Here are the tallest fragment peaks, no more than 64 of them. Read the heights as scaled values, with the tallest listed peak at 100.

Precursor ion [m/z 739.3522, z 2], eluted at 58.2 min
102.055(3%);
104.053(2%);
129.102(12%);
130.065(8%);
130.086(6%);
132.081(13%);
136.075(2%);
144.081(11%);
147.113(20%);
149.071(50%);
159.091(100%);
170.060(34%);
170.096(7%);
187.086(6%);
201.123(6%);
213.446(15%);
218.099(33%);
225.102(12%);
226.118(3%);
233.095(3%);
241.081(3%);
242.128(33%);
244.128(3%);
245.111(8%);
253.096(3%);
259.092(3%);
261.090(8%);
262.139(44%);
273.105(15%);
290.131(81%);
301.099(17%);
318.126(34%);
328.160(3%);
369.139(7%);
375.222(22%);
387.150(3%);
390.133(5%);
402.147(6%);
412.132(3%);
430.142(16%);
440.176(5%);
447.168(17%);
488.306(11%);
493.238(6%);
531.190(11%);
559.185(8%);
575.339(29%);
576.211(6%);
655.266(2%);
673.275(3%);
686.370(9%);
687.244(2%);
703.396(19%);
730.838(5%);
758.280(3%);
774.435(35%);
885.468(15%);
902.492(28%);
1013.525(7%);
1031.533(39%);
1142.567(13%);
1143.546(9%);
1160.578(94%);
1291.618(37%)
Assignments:
ion	m/z
y1 +K	147.11
y2 +D	262.14
y3 +I	375.22
y4 +L	488.31
y5 +S	575.34
y6 +Q	703.40
y7 +A	774.44
y8 +Q	902.49
y9 +E	1031.53
y10 +E	1160.58
y11 +M	1291.62
b2 +WM	318.13
b3 +E	447.17
b4 +E	576.21
y1-H2O	129.10
y1-NH3	130.09
y2-H2O	244.13
y2-NH3	245.11
y6-NH3	686.37
y8-NH3	885.47
y9-H2O	1013.53
y10-H2O	1142.57
y10-NH3	1143.55
b5-NH3	687.24
b6-NH3	758.28
a2	290.13
p-NH3++	730.84
SL internal	201.12
ME-CO internal	233.10
EE-H2O internal	241.08
EE internal	259.09
ME internal	261.09
QAQ internal	328.16
EEQ-H2O internal	369.14
EEQ internal	387.15
MEE internal	390.13
imm(E)	102.06
imm(M)	104.05
imm(W)	159.09
Best match: WMEEQAQSLIDK
Assignment confidence: secure
Modified residues: none
Formula: C64H100N16O22S
Mass error: -1.4 ppm
Explained intensity: 70%
Backbone bonds with an ion: 11 of 11
Species: Mus musculus
Measured neutral mass: 1476.690 Da
Residues the ladder does not order: none

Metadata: organism=Mus musculus. Sample conditions: material: brain lysate; extract: RNA pulldown eluate (biotin elution). Digestion protease: trypsin. For these measurements the instrument was Q Exactive HF.